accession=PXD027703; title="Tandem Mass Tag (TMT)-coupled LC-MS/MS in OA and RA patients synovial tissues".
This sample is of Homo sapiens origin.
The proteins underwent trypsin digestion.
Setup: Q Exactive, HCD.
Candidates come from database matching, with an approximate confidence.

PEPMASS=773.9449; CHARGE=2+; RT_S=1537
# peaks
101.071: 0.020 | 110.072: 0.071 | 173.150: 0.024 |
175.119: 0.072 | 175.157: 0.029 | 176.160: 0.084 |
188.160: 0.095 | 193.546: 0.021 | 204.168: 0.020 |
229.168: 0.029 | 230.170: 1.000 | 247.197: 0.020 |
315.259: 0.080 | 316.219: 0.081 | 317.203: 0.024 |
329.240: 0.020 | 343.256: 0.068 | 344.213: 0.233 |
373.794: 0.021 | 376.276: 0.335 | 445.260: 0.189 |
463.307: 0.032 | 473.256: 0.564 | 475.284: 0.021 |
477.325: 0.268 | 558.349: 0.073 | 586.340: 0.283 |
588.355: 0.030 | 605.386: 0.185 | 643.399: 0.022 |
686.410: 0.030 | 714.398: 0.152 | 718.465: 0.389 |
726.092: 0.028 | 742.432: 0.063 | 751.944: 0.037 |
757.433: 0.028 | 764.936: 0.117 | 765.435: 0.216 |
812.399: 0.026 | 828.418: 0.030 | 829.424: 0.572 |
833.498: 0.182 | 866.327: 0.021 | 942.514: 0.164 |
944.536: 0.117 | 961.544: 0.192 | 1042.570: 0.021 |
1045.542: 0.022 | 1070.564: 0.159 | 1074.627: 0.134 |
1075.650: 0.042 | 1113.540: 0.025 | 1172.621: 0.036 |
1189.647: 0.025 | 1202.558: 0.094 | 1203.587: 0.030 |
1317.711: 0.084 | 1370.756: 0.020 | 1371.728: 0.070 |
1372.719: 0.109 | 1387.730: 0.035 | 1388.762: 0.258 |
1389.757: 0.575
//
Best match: [+229.1629]-NEIQDLQTK[+229.1629]
Confidence: 0.99
Alternative assignments: nothing close
Elemental formula: C61[13C]8H117N15[15N]2O22
Monoisotopic mass: 1545.8768 Da
Backbone bonds with an ion: 8 of 8
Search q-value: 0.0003
Protein's organism: Homo sapiens
Order taken from the database: none
Assigned peaks: {"376.276": "y1", "477.325": "y2", "605.386": "y3", "718.465": "y4", "833.498": "y5", "961.544": "y6", "1074.627": "y7", "344.213": "b1", "473.256": "b2", "586.340": "b3", "714.398": "b4", "829.424": "b5", "942.514": "b6", "1070.564": "b7", "588.355": "y3-NH3", "944.536": "y6-NH3", "812.399": "b5-NH3", "316.219": "a1", "445.260": "a2", "558.349": "a3", "1042.570": "a7", "764.936": "parent-H2O^2+", "765.435": "parent-NH3^2+", "101.071": "imm Q", "230.170": "intact tag"}